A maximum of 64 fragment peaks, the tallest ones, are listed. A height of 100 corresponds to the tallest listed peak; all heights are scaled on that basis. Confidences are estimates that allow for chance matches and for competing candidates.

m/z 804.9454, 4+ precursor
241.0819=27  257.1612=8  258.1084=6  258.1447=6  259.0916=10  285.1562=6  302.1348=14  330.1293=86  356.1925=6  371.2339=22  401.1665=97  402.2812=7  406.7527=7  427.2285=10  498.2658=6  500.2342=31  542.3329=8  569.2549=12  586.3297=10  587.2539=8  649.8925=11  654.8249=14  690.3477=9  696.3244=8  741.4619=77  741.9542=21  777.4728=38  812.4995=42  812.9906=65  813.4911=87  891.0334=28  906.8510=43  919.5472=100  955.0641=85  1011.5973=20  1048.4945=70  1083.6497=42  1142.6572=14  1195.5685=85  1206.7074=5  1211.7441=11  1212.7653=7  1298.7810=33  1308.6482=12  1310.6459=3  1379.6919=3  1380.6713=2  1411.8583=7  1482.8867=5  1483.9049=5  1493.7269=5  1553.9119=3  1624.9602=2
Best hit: [Acetyl]-TDAAVSFAKDFLAGGVAAAISKTAVAPIERVK - 0.99
Modifications: acetylation on the N-terminus
Formula: C145H238N38O44
Mass error: -0.9 ppm
Protein: ADP/ATP translocase 2 (Slc25a5, P51881)
Protein positions: 2-33
Precursor neutral mass: 3215.752 Da
Residues the ladder does not order: T1-D2, S6-A8, T23-V25, P27-E29, R30-K32
What each peak is:
402.2812,y3 +RVK
741.4619,y6 +PIE
371.2339,y6 2+
812.4995,y7 +A
406.7527,y7 2+
1083.6497,y10 +TAV
542.3329,y10 2+
1211.7441,y11 +K
1298.7810,y12 +S
649.8925,y12 2+
1411.8583,y13 +I
1482.8867,y14 +A
741.9542,y14 2+
777.4728,y15 2+ +A
1624.9602,y16 +A
812.9906,y16 2+
891.0334,y18 2+ +GV
919.5472,y19 2+ +G
955.0641,y20 2+ +A
1011.5973,y21 2+ +L
1142.6572,y23 2+ +DF
1206.7074,y24 2+ +K
259.0916,b2 +[Acetyl]-TD
330.1293,b3 +A
401.1665,b4 +A
500.2342,b5 +V
1048.4945,b10
1195.5685,b11 +F
1308.6482,b12 +L
654.8249,b12 2+
1379.6919,b13 +A
690.3477,b13 2+
1493.7269,b15 +GG
257.1612,y4-H2O 2+
241.0819,b2-H2O
569.2549,b6-H2O
302.1348,a3
258.1084,int. DAA
258.1447,int. AVS
285.1562,int. AGGV
813.4911,y16 2+ isotope

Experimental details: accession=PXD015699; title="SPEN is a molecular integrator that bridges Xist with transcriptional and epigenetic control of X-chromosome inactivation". Sample: Mus musculus. Conditions of this sample: material: nuclear extract; extract: GFP-trap immunoprecipitate. The digestion used trypsin. MS/MS on Q Exactive HF-X, fragmentation by HCD.